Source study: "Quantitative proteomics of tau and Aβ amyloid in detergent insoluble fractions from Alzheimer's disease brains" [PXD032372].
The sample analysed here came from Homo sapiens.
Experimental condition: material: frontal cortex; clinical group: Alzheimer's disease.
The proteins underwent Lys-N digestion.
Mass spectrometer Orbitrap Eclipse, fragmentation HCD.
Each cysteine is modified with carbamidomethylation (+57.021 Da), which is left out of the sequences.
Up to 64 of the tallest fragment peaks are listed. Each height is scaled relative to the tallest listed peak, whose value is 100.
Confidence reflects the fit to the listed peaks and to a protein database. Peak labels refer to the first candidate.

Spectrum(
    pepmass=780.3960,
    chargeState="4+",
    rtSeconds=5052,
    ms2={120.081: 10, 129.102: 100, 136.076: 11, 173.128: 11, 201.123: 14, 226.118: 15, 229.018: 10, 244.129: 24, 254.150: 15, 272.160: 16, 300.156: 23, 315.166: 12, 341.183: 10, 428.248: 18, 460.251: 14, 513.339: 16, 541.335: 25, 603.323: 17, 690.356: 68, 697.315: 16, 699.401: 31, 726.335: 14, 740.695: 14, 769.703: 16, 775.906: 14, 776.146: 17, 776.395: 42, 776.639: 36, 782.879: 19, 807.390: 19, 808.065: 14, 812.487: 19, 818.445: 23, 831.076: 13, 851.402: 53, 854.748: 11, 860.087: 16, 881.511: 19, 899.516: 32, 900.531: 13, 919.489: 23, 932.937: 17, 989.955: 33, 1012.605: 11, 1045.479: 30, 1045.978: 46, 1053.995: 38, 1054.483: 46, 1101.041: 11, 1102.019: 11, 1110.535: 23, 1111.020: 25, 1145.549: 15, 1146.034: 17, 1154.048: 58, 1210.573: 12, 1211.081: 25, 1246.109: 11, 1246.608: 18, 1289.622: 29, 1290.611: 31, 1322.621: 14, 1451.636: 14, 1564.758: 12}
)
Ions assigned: y4 = 603.323, y5 +S = 690.356, y6 +K = 818.445, y7 +T = 919.489, y7++ = 460.251, y10 +CNE = 1322.621, y11 +E = 1451.636, y11++ = 726.335, y12 +L = 1564.758, y12++ = 782.879, y13++ +H = 851.402, y14++ +Y = 932.937, y15++ +N = 989.955, y16++ +Q = 1053.995, y17++ +I = 1110.535, y17+++ = 740.695, y18++ +S = 1154.048, y18+++ = 769.703, y19++ +L = 1210.573, y19+++ = 807.390, y20++ +A = 1246.109, y20+++ = 831.076, y21++ +S = 1289.622, y21+++ = 860.087, b2 +KD = 244.129, b3 +A = 315.166, b4 +L = 428.248, b5 +L = 541.335, b7 +SA = 699.401, b8 +L = 812.487, b9 +S = 899.516, b10 +I = 1012.605, y9-NH3 = 1145.549, y16-NH3++ = 1045.479, y17-NH3++ = 1102.019, b2-H2O = 226.118, b9-H2O = 881.511, a5 = 513.339, parent-H2O++++ = 775.906, parent-NH3++++ = 776.146, LS-CO internal = 173.128, LS internal = 201.123, LSA-H2O internal = 254.150, LSA internal = 272.160, DAL internal = 300.156, Imm-Y = 136.076, parent-NH3++++ isotope = 776.395, parent-NH3++++ 2nd isotope = 776.639, y16-NH3++ isotope = 1045.978, y19++ isotope = 1211.081, y20++ isotope = 1246.608
Shortlist: {"KDALLSALSIQNYHLECNETKSWIRE": "very high"}
Modified residues: only the fixed ones | Formula: C136H216N38O44S | Calculated monoisotopic mass: 3117.5553 Da | Share of listed intensity explained: 78% | Bonds covered: 19 of 25 | Source protein: Spectrin beta chain, non-erythrocytic 1 (SPTBN1, Q01082) | Location: 948-973